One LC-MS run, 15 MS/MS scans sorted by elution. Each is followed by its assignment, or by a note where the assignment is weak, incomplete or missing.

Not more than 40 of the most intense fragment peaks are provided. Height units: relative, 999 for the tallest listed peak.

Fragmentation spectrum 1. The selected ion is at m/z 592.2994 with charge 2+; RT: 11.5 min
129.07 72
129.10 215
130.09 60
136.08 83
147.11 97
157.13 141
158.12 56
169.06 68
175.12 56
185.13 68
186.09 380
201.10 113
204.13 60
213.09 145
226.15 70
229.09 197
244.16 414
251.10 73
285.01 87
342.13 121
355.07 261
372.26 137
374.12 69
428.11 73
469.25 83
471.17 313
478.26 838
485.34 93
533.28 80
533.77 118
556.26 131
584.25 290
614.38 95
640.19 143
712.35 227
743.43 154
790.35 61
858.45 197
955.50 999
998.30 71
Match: (+43.01)-GQPDEELKPK, 99%
Mods: carbamylation on the N-terminus
Chemical formula: C50H82N14O19
Intensity explained: 73%
Cleavages seen: 8 of 9
Residues the ladder does not order: G1-Q2
Assignments: y1-H2O at 129.10, y1-NH3 at 130.09, y1 at 147.11, a2 at 201.10, PD internal at 213.09, y2-H2O at 226.15, b2 at 229.09, y2 at 244.16, PDE internal at 342.13, y3 at 372.26, DEE internal at 374.12, y8-H2O++ at 469.25, PDEE internal at 471.17, y8++ at 478.26, y4 at 485.34, y9-H2O++ at 533.28, y9-NH3++ at 533.77, PDEEL internal at 584.25, y5 at 614.38, PDEELK internal at 712.35, y6 at 743.43, y7 at 858.45, y8 at 955.50

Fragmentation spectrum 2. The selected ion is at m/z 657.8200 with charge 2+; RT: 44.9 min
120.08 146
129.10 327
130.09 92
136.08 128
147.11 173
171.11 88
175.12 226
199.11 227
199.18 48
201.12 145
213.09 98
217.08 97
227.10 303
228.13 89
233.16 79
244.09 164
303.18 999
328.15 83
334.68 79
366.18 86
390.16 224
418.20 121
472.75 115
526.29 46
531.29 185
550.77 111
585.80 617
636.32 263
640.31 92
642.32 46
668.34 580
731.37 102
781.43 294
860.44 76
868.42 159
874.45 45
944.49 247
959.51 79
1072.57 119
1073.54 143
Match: (+43.01)-TPEYLHIDQR, 99%
Mods: carbamylation on the N-terminus
Chemical formula: C57H87N17O19
Intensity explained: 66%
Cleavages seen: 9 of 9
Residues the ladder does not order: none
Assignments: immonium Y at 136.08, y1 at 175.12, PE-CO internal at 199.11, PE internal at 227.10, DQ internal at 244.09, y2 at 303.18, y5++ at 334.68, HID internal at 366.18, PEY internal at 390.16, y3 at 418.20, y7++ at 472.75, y4 at 531.29, y9++ at 585.80, PEYLH internal at 640.31, y5 at 668.34, y6 at 781.43, y7 at 944.49, y8 at 1073.54

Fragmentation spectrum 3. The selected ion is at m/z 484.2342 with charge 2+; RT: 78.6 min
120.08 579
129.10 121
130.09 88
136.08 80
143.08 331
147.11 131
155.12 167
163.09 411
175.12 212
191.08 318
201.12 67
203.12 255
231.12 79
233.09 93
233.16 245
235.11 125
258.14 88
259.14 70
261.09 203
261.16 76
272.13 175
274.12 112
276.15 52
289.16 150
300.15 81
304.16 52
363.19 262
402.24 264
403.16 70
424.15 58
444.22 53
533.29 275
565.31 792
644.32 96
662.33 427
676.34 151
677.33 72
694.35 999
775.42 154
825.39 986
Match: (+43.01)-VMEYINR, 99%
Mods: carbamylation on the N-terminus
Chemical formula: C41H66N12O13S
Intensity explained: 52%
Cleavages seen: 6 of 6
Residues the ladder does not order: none
Assignments: immonium Y at 136.08, b1 at 143.08, y1 at 175.12, ME-CO internal at 233.09, ME internal at 261.09, y2-NH3 at 272.13, b2 at 274.12, y2 at 289.16, y3 at 402.24, b3 at 403.16, MEY internal at 424.15, y4 at 565.31, y5-H2O at 676.34, y5 at 694.35, y6 at 825.39

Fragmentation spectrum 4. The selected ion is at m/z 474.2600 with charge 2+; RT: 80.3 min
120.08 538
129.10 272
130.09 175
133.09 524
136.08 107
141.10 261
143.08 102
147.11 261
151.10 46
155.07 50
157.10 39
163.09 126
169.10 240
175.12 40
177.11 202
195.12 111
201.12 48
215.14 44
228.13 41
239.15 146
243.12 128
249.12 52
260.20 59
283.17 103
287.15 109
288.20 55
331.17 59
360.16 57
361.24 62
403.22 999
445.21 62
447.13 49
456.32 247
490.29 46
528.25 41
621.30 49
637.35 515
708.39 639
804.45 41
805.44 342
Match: (+43.01)-VPAFETLK, 99%
Mods: carbamylation on the N-terminus
Chemical formula: C44H70N10O13
Intensity explained: 67%
Cleavages seen: 7 of 7
Residues the ladder does not order: none
Assignments: immonium F at 120.08, y1-H2O at 129.10, y1-NH3 at 130.09, PA-CO internal at 141.10, b1 at 143.08, y1 at 147.11, PA internal at 169.10, TL internal at 215.14, y2 at 260.20, a3 at 283.17, y3 at 361.24, y7++ at 403.22, PAFE internal at 445.21, y4 at 490.29, y5 at 637.35, y6 at 708.39, y7 at 805.44

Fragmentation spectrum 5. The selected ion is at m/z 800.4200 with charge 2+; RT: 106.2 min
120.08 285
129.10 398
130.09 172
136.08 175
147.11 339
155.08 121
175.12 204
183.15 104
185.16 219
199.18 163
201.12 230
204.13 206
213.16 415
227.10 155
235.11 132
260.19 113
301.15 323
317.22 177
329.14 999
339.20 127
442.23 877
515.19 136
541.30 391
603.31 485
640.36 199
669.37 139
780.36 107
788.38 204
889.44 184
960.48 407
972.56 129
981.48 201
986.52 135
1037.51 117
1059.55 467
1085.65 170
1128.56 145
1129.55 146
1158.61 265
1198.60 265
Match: (+43.01)-GDILVVATGQPEMVK, 99%
Mods: carbamylation on the N-terminus
Chemical formula: C69H118N18O23S
Intensity explained: 64%
Cleavages seen: 8 of 14
Residues the ladder does not order: G1-I3, G9-Q10, P11-V14
Assignments: y1-H2O at 129.10, y1-NH3 at 130.09, y1 at 147.11, LV-CO internal at 185.16, LV internal at 213.16, PE internal at 227.10, a3 at 301.15, b3 at 329.14, b4 at 442.23, b5 at 541.30, y5 at 603.31, b6 at 640.36, y7 at 788.38, y8 at 889.44, y9 at 960.48, y10 at 1059.55, y11 at 1158.61

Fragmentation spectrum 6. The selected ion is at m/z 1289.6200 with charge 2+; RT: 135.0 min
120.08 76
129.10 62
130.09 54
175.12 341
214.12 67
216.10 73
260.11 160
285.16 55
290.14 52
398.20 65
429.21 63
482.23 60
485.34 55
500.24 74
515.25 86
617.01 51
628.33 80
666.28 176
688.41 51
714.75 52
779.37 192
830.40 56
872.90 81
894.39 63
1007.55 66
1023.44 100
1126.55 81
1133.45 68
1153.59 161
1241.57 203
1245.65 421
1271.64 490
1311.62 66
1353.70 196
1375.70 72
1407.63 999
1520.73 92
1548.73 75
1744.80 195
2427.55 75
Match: NVNTALNTTQIPSSIEDIFNDDR picked at isotope +1, 90%
Mods: none
Chemical formula: C108H173N31O42
Intensity explained: 47%
Cleavages seen: 11 of 22
Residues the ladder does not order: N1-V2, N3-T4, L6-Q10, P12-I15, F19-D21
Assignments: immonium F at 120.08, y1 at 175.12, b2 at 214.12, NT internal at 216.10, y2 at 290.14, b4 at 429.21, b5-H2O at 482.23, b5 at 500.24, y5 at 666.28, y6 at 779.37, y7 at 894.39, y8 at 1023.44, b11-NH3 at 1153.59, y12 at 1407.63, y13 at 1520.73

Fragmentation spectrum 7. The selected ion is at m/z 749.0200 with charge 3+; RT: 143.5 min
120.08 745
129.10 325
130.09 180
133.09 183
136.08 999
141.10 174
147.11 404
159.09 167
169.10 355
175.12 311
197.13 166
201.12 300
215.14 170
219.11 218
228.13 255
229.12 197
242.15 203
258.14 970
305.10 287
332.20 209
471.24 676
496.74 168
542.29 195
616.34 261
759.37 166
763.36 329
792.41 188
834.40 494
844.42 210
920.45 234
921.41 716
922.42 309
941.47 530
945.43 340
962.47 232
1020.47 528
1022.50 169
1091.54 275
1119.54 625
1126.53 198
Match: IMDRFEEVVYQAMEEVQK picked at isotope +1, 80%; IMDRFEEVVYQ(+0.98)AMEEVQK, 5%
Assignments for the first candidate: immonium F at 120.08, y1-H2O at 129.10, y1-NH3 at 130.09, immonium Y at 136.08, y1 at 147.11, EV-CO internal at 201.12, VQ internal at 228.13, EV internal at 229.12, y2-NH3 at 258.14, y6 at 763.36, y7 at 834.40, b7 at 921.41, y8-NH3 at 945.43, b8 at 1020.47, a9 at 1091.54, b9 at 1119.54

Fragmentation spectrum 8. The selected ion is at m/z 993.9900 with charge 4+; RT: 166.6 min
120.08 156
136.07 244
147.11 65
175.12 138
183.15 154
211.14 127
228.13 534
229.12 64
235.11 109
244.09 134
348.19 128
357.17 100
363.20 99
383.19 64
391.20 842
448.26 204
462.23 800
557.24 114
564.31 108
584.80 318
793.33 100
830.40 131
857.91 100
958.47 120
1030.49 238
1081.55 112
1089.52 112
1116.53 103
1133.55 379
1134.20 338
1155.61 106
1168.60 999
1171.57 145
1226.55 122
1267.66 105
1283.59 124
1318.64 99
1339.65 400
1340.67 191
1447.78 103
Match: (+43.01)-ALYAIPGLDYVSHEDILPYTSTDQVPIQHELFER, 90%
Mods: carbamylation on the N-terminus
Chemical formula: C181H270N44O57
Intensity explained: 69%
Cleavages seen: 11 of 33
Residues the ladder does not order: A1-L2, P6-L17, P18-Q24, P26-I27, H29-E30, L31-E33
Assignments: immonium F at 120.08, immonium Y at 136.07, y1 at 175.12, IP-CO internal at 183.15, IP internal at 211.14, b2 at 228.13, LD internal at 229.12, YA internal at 235.11, DQ internal at 244.09, LYA internal at 348.19, a3 at 363.20, PGLD internal at 383.19, b3 at 391.20, b4 at 462.23, y4 at 564.31, y9++ at 584.80, y6 at 830.40, y7 at 958.47, y17++ at 1030.49, y29+++ at 1133.55, y9 at 1168.60, y10 at 1267.66

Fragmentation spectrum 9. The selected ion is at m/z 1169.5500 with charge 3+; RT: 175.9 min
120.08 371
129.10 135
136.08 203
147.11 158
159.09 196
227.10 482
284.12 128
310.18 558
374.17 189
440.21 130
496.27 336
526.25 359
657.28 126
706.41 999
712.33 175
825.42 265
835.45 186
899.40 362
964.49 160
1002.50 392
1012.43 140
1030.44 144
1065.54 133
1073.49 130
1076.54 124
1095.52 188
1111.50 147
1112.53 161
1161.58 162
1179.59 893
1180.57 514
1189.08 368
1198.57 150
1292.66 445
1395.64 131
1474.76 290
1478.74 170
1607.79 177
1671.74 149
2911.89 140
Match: VDGWEQDLSVPEFPEGLEWLNTEEPISVYK picked at isotope +1, 90%
Mods: none
Chemical formula: C161H233N35O53
Intensity explained: 78%
Cleavages seen: 14 of 29
Residues the ladder does not order: V1-S9, P11-F13, P14-L17, P25-I26, S27-V28
Assignments: immonium F at 120.08, y1-H2O at 129.10, immonium Y at 136.08, y1 at 147.11, immonium W at 159.09, PE internal at 227.10, PEG internal at 284.12, y2 at 310.18, PEF internal at 374.17, y4 at 496.27, PEGLE internal at 526.25, PEFPEG internal at 657.28, y6 at 706.41, y7 at 835.45, y8 at 964.49, y17++ at 1002.50, b9-H2O at 1012.43, b9 at 1030.44, y9 at 1065.54, b10-H2O at 1111.50, y10-H2O at 1161.58, y10 at 1179.59, y20-NH3++ at 1180.57, y20++ at 1189.08, y11 at 1292.66, y12 at 1478.74, y13 at 1607.79

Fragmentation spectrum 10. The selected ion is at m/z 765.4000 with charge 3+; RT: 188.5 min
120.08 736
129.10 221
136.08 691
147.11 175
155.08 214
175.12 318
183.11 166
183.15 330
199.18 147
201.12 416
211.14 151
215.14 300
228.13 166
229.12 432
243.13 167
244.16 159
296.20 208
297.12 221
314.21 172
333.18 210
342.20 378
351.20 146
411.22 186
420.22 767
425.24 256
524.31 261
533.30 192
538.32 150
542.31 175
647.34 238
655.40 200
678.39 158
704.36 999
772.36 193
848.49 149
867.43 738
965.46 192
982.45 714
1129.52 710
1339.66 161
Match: IDIVTLLEGPIFDYGNISGTR picked at isotope +1, 90%
Mods: none
Chemical formula: C104H165N25O33
Intensity explained: 78%
Cleavages seen: 14 of 20
Residues the ladder does not order: I1-D2, V4-T5, L7-G9, P10-I11, G19-T20
Assignments: immonium F at 120.08, immonium Y at 136.08, GP internal at 155.08, y1 at 175.12, PI-CO internal at 183.15, a2 at 201.12, PI internal at 211.14, TL internal at 215.14, NI internal at 228.13, b2 at 229.12, LE internal at 243.13, a3 at 314.21, y3 at 333.18, b3 at 342.20, y4 at 420.22, b5-H2O at 524.31, y5 at 533.30, b5 at 542.31, y6 at 647.34, b6 at 655.40, y7 at 704.36, y8 at 867.43, y9 at 982.45, y10 at 1129.52, y12 at 1339.66

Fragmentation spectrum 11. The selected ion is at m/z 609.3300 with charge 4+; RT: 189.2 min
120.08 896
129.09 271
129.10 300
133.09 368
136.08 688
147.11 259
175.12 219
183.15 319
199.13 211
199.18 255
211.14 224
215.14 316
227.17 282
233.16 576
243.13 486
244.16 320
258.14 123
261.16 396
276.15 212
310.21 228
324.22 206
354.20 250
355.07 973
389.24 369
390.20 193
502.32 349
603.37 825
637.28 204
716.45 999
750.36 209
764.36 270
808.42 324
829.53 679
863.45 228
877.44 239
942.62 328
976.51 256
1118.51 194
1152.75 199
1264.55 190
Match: FLESVEGNQN(+0.98)YPLLLLTLLEK, 40%; FLESVEGN(+0.98)QNYPLLLLTLLEK, 30%; FLESVEGNQ(+0.98)NYPLLLLTLLEK, 20%; FLESVEGNQNYPLLLLTLLEK picked at isotope +1, 5%
Assignments for the first candidate: immonium F at 120.08, y1-H2O at 129.10, immonium Y at 136.08, y1 at 147.11, PL-CO internal at 183.15, LL-CO internal at 199.18, PL internal at 211.14, LT internal at 215.14, LL internal at 227.17, a2 at 233.16, LE internal at 243.13, y2-H2O at 258.14, b2 at 261.16, y2 at 276.15, PLL internal at 324.22, y3 at 389.24, b3 at 390.20, y4 at 502.32, y5 at 603.37, y6 at 716.45, y7 at 829.53, y8 at 942.62, y10 at 1152.75, b11-H2O at 1264.55

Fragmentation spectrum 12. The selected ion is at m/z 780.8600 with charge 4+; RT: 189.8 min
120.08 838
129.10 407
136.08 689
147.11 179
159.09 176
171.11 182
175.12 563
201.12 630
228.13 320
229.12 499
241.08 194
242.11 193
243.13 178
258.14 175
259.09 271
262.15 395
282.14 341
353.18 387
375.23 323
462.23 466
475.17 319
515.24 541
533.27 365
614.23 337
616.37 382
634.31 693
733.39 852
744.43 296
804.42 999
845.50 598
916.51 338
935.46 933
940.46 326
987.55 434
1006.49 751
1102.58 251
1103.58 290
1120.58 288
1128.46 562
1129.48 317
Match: AVTNEPEEEELATLSEEEIAMAVTAWEK picked at isotope +1, 85%
Mods: none
Chemical formula: C134H211N31O52S
Intensity explained: 53%
Cleavages seen: 11 of 27
Residues the ladder does not order: A1-V2, T3-E5, P6-E10, L11-I19, W26-E27
Assignments: y1-H2O at 129.10, y1 at 147.11, immonium W at 159.09, b2 at 171.11, VT internal at 201.12, EE-H2O internal at 241.08, EL internal at 243.13, y2-H2O at 258.14, EE internal at 259.09, y3 at 462.23, SEEE internal at 475.17, b5 at 515.24, y4 at 533.27, PEEEE internal at 614.23, y5 at 634.31, y6 at 733.39, y7 at 804.42, y8 at 935.46, y9 at 1006.49, b10 at 1128.46

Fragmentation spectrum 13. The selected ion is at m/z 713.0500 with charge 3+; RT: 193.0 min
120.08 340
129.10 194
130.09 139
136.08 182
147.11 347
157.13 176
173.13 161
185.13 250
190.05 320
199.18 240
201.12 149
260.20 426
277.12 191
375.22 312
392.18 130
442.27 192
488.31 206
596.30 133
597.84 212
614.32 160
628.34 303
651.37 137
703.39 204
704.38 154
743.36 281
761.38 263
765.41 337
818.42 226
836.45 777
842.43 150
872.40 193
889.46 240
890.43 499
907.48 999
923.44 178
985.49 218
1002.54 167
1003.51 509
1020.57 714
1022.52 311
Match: VDQGTLFELILAANYLDIK picked at isotope +1, 90%
Mods: none
Chemical formula: C99H158N22O30
Intensity explained: 70%
Cleavages seen: 13 of 18
Residues the ladder does not order: V1-L6
Assignments: immonium F at 120.08, y1-H2O at 129.10, y1-NH3 at 130.09, immonium Y at 136.08, y1 at 147.11, LA-CO internal at 157.13, LA internal at 185.13, y2 at 260.20, FE internal at 277.12, y3 at 375.22, YLD internal at 392.18, y4 at 488.31, b6-H2O at 596.30, b6 at 614.32, y5 at 651.37, b7-H2O at 743.36, b7 at 761.38, y6 at 765.41, y7 at 836.45, b8 at 890.43, y8 at 907.48, b9-H2O at 985.49, b9 at 1003.51, y9 at 1020.57

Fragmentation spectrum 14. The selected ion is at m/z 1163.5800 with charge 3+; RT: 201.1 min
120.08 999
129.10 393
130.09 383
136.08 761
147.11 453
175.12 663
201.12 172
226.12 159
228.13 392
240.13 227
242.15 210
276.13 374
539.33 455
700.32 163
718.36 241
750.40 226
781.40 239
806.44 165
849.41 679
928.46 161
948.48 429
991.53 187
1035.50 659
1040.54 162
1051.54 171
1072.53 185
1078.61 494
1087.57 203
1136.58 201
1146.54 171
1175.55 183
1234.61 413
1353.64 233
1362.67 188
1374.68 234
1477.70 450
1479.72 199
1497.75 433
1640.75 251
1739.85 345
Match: PLPVDDILQSLLGTTGQ(+0.98)VYDQAQSVMEQNTVK, 55%; PLPVDDILQSLLGTTGQVYDQAQSVMEQNTVK picked at isotope +1, 30%; PLPVDDILQ(+0.98)SLLGTTGQVYDQAQSVMEQNTVK, 5%
Assignments for the first candidate: y1-H2O at 129.10, y1-NH3 at 130.09, immonium Y at 136.08, y1 at 147.11, SL internal at 201.12, LQ internal at 242.15, b7 at 750.40, y7 at 849.41, y8 at 948.48, b9 at 991.53, y9 at 1035.50, y10-NH3 at 1146.54, y11 at 1234.61, y12 at 1362.67, y13 at 1477.70, y14 at 1640.75, y15 at 1739.85

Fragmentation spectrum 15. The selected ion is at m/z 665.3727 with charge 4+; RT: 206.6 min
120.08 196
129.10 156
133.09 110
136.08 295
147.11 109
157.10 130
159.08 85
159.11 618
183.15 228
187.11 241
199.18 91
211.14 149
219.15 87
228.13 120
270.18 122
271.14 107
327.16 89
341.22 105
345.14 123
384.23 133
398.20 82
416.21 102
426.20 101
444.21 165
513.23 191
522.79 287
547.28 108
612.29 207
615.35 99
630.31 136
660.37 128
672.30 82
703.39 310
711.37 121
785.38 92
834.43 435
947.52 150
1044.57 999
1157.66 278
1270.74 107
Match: SVSAADVVLYGVNLILPLMSQDLLK, 90%
Mods: none
Chemical formula: C121H204N28O36S
Intensity explained: 83%
Cleavages seen: 10 of 24
Residues the ladder does not order: S1-V2, S3-A5, D6-V7, V8-L14, S20-L24
Assignments: y1-H2O at 129.10, immonium Y at 136.08, y1 at 147.11, GV internal at 157.10, SA internal at 159.08, a2 at 159.11, LP-CO internal at 183.15, b2 at 187.11, LP internal at 211.14, NL internal at 228.13, GVN internal at 271.14, b4-H2O at 327.16, NLI internal at 341.22, SAAD internal at 345.14, b5-H2O at 398.20, b5 at 416.21, SQDL internal at 444.21, b6-H2O at 513.23, y9++ at 522.79, b7-H2O at 612.29, b7 at 630.31, PLMSQD internal at 672.30, y6 at 703.39, b8-H2O at 711.37, y7 at 834.43, y8 at 947.52, y9 at 1044.57, y10 at 1157.66, y11 at 1270.74

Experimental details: organism=Homo sapiens. Sample details: run type: fraction series; strain: HEK293; material: cells; dose: 1 mg peptide; fraction: 01. Digestion protease: trypsin. Fragmentation = HCD.